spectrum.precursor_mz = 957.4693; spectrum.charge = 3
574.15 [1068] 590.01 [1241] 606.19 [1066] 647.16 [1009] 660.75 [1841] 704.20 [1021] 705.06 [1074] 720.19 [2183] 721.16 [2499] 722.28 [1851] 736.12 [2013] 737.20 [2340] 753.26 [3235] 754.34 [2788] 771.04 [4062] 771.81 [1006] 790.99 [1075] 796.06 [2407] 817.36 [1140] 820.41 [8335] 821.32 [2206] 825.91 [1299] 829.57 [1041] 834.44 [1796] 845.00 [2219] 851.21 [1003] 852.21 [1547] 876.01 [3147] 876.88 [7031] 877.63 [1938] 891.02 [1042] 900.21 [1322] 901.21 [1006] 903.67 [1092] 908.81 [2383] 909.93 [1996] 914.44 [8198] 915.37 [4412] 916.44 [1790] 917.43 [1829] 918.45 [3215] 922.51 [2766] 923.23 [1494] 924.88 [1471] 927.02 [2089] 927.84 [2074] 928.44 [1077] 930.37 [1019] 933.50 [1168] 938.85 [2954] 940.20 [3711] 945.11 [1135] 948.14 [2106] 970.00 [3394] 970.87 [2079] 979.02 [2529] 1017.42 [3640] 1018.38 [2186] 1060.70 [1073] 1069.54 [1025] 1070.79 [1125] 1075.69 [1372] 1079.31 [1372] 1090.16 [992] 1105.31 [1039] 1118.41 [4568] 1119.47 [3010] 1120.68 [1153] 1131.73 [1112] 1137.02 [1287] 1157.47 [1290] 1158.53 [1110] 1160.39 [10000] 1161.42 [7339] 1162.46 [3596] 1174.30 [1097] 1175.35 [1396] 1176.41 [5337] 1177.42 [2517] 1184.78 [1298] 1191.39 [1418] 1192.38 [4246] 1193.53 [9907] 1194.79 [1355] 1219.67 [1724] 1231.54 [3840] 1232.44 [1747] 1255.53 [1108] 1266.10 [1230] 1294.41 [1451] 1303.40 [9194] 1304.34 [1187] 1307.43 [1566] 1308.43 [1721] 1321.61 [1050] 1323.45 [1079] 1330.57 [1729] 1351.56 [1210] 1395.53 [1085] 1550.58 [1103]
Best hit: AGHPFMWNEHLGYVLTCPSNLGTGLR (0.90)
Mods: none; Theoretical neutral mass: 2869.3792 Da; Precursor error: +2.4 ppm; Cleavages seen: 9 of 25; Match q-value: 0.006
Peak identities:
b_11^2	660.75
b_13^2	771.04
y_8	817.36
b_14^2	820.41
b_15^2	876.88
y_9	914.44
y_9 isotope	915.37
b_16-H2O^2	918.45
b_17-H2O^2	970.00
b_17^2	979.02
y_10	1017.42
y_10 isotope	1018.38
y_11	1118.41
y_11 isotope	1119.47
b_21^2	1184.78
y_12	1231.54
y_12 isotope	1232.44
y_23^2	1303.40
y_13	1330.57
y_15	1550.58

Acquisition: The digesting enzyme was trypsin. Which fragmentation method? CID. Fragments were measured at unit resolution, so match them within 0.5 m/z.